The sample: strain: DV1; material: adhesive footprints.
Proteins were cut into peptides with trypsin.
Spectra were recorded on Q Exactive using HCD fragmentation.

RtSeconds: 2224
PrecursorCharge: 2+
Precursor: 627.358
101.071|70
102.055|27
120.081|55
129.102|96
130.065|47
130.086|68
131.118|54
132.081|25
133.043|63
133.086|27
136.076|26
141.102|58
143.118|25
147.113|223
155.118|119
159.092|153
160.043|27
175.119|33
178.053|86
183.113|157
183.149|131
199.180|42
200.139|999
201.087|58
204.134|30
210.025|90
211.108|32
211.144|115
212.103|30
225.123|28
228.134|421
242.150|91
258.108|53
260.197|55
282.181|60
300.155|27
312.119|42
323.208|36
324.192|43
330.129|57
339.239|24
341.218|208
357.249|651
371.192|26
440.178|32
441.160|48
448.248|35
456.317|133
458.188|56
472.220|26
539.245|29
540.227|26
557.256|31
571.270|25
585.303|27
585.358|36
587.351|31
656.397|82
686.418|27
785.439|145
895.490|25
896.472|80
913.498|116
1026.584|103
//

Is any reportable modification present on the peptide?
The answer is no.

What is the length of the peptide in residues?
Peptide length = 11 residues.

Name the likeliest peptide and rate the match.
NLLQEAEVPIK [very strong, 99%]

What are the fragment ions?
101.071 imm. Q, 102.055 imm. E, 129.102 y1-H2O+, 130.086 y1-NH3+, 147.113 y1+, 183.149 PI-CO internal, 200.139 a2+, 201.087 EA internal, 211.108 b2-NH3+, 211.144 PI internal, 228.134 b2+, 242.150 LQ internal, 258.108 QE internal, 260.197 y2+, 300.155 AEV internal, 312.119 EAE-H2O internal, 323.208 b3-H2O+, 324.192 b3-NH3+, 330.129 EAE internal, 339.239 y3-H2O+, 341.218 b3+, 357.249 y3+, 371.192 LQE internal, 448.248 y8-H2O++, 456.317 y4+, 458.188 QEAE internal, 585.358 y5+, 656.397 y6+, 785.439 y7+, 895.490 y8-H2O+, 896.472 y8-NH3+, 913.498 y8+, 1026.584 y9+